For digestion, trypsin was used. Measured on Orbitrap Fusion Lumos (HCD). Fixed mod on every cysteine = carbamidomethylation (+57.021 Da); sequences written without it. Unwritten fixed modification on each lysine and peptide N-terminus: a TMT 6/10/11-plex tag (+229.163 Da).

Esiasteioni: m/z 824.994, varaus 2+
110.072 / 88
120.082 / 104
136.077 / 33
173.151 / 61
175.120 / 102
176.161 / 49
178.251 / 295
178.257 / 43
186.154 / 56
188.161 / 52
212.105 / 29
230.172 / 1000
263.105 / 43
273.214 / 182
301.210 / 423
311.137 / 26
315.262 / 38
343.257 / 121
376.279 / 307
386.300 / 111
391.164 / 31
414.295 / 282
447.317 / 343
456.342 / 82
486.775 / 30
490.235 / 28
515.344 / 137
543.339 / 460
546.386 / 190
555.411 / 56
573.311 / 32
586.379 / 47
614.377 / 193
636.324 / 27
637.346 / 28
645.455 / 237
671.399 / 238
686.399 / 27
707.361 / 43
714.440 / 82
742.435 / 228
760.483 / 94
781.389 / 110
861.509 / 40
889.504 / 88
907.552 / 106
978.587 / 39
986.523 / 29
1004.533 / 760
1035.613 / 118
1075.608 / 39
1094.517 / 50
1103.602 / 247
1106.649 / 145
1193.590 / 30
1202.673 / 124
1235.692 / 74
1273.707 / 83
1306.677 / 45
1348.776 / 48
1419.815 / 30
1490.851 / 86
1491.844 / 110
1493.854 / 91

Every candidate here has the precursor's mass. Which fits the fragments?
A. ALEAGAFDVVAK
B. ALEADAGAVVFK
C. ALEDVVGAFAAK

ALEAGAFDVVAK, labeled A.

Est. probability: 99%
Labelled peaks: 230.172 whole tag, 1004.533 b_8, 543.339 b_3, 301.210 b_1, 447.317 y_2, 376.279 y_1, 414.295 b_2, 1103.602 b_9, 671.399 b_5, 645.455 y_4, 742.435 b_6, 614.377 b_4, 546.386 y_3, 273.214 a_1, 1106.649 y_9, 515.344 a_3, 1202.673 b_10, 1035.613 y_8, 386.300 a_2, 907.552 y_6, 120.082 imm. F, 760.483 y_5, 889.504 b_7, 1273.707 b_11, 714.440 a_6, 1235.692 y_10, 1348.776 y_11, 586.379 a_4, 263.105 internal FD, 861.509 a_7, 1075.608 a_9, 978.587 y_7, 391.164 internal GAFD, 986.523 b_8-18